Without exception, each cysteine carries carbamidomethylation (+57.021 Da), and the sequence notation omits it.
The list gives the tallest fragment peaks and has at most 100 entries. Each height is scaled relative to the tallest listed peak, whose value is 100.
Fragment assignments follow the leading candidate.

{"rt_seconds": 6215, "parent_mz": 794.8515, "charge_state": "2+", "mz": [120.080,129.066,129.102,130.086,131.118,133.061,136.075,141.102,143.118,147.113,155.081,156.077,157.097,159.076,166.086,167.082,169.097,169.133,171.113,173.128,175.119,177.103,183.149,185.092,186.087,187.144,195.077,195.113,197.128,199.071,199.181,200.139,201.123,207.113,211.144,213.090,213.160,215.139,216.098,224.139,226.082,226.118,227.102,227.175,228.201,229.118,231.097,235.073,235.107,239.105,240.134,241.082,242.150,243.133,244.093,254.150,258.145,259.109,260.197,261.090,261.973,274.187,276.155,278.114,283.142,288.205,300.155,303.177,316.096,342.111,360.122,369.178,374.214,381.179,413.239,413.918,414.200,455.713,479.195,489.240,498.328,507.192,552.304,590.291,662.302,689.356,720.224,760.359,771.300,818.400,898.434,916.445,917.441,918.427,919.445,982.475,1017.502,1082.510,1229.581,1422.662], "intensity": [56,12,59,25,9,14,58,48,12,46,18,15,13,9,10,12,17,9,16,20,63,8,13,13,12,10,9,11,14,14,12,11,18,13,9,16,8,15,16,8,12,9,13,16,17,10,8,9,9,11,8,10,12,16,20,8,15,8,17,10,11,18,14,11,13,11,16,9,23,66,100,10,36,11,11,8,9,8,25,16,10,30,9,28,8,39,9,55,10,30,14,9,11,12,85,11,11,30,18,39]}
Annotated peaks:
- 175.119: y1+
- 303.177: y2+
- 374.214: y3+
- 489.240: y4+
- 590.291: y5+
- 689.356: y6+
- 818.400: y7+
- 919.445: y8+
- 1082.510: y9+
- 1229.581: y10+
- 213.090: b2+
- 360.122: b3+
- 507.192: b4+
- 771.300: b6+
- 195.077: b2-H2O+
- 342.111: b3-H2O+
- 185.092: a2+
- 479.195: a4+
- 120.080: F immonium
- 136.075: Y immonium
Candidate: (-17.03)-QTM(+15.99)FYTEVTDAQR
Estimated probability: 99%
Mods: cyclisation to pyroglutamate on the N-terminus and oxidation on M3 | Formula: C68H101N17O25S | Calculated mass: 1587.6875 Da | Mass error: +0.6 ppm | Share of listed intensity explained: 39% | Backbone bonds with an ion: 11 of 12 | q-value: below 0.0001 | Protein match: Uridine diphosphate glucose pyrophosphatase NUDT14 (NUDT14, O95848) | Residues: 153-165 | Precursor neutral mass: 1587.688 Da

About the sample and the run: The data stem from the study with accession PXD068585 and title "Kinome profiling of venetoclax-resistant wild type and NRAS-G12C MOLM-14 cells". The analysed material came from Homo sapiens. The study asks how acute myeloid leukemia cells become resistant to venetoclax and gilteritinib, with RAS pathway stimulation as the suspected cause. Kinome profiling by multiplexed kinase inhibitor bead enrichment compared MOLM-14 cells with wild type or G12C-mutant NRAS, either treatment-naive or venetoclax resistant. Sample details: strain: MOLM-14; material: cells; genotype: NRAS G12C; extract: multiplexed kinase inhibitor bead enrichment. For digestion, trypsin was used. For these measurements the instrument was Q Exactive HF and fragmentation was done by HCD.